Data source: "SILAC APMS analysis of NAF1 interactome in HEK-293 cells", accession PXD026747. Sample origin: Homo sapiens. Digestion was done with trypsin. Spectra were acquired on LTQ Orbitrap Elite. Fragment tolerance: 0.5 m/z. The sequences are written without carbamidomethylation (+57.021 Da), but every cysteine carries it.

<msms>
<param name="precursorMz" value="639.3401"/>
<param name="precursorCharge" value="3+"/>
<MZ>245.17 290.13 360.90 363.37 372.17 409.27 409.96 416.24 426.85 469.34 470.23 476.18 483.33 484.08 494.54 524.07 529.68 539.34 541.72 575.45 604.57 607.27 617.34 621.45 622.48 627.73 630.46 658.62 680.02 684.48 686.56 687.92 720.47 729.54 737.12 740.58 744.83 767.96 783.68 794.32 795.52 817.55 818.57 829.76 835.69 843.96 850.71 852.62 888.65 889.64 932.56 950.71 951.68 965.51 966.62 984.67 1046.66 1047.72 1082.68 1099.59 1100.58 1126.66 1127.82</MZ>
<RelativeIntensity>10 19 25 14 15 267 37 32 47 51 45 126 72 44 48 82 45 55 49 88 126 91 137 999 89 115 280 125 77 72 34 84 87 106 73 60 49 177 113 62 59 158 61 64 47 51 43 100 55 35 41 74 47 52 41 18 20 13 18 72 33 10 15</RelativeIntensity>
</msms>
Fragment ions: y(3) = 409.27 | y(6) = 720.47 | y(6)++ = 360.90 | y(7) = 817.55 | y(8) = 932.56 | y(9) = 1046.66 | y(9)++ = 524.07 | y(16)++ = 852.62 | b(7) = 684.48 | b(10) = 984.67 | b(11) = 1099.59 | b(9)-H2O++ = 426.85 | y(7) 13C = 818.57 | y(9) 13C = 1047.72 | b(11) 13C = 1100.58
Candidate sequences:
1. VLAGETLSVNDPPDVLDR(+6.02) - 90%
Elemental formula: C76[13C]6H136N22O30
Backbone bonds with an ion: 7 of 17
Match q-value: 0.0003
From protein: Interleukin enhancer-binding factor 3 (ILF3, Q12906)
Protein positions: 183-200
Organism: Homo sapiens
Precursor neutral mass: 1914.998 Da
Order not shown by the fragments: V1-L2, A3-L7, S8-V9, P13-V15, L16-R18